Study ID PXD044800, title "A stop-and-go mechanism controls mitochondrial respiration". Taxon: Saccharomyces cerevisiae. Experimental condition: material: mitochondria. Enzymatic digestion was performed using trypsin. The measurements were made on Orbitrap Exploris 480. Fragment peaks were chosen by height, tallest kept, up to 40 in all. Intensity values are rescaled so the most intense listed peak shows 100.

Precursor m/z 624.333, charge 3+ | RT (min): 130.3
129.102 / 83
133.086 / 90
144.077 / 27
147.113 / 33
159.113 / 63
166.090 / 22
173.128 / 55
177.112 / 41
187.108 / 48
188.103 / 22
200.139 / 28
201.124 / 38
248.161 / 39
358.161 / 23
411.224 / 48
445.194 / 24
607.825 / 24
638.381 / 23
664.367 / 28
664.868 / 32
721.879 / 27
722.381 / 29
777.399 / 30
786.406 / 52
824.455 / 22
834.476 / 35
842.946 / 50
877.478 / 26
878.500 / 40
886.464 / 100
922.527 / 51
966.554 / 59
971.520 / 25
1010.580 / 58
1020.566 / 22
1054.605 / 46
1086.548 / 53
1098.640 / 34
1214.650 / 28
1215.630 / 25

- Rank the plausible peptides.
  VSLQ(+0.98)DIKDFADKVYTK
Match probability: 0.98
Other possibilities: none

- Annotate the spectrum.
  y1-H2O: 129.102
y1: 147.113
a2: 159.113
internal SL-CO: 173.128
b2: 187.108
internal SL: 201.124
y2: 248.161
internal LQ(+0.98)D: 358.161
y3: 411.224
internal SLQ(+0.98)D: 445.194
y10++: 607.825
y11++: 664.367
y11++ 13C: 664.868
y12++: 721.879
y12++ 13C: 722.381
y13-H2O++: 777.399
y13++: 786.406
y7: 824.455
y14++: 842.946
y15++: 886.464
y8: 971.520
y9: 1086.548
y10: 1214.650

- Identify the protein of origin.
  Cytochrome b-c1 complex subunit 2, mitochondrial (QCR2, P07257), residues 167 to 182.

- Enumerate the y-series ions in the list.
  y1, y2, y3, y7, y8, y9, y10, y11, y12, y13, y14 and y15.

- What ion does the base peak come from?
  The ion at m/z 886.464 is y15++, corresponding to the last 15 residues (SLQDIKDFADKVYTK), charge 2+.

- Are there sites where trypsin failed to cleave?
  2 skipped, after K7 and K12.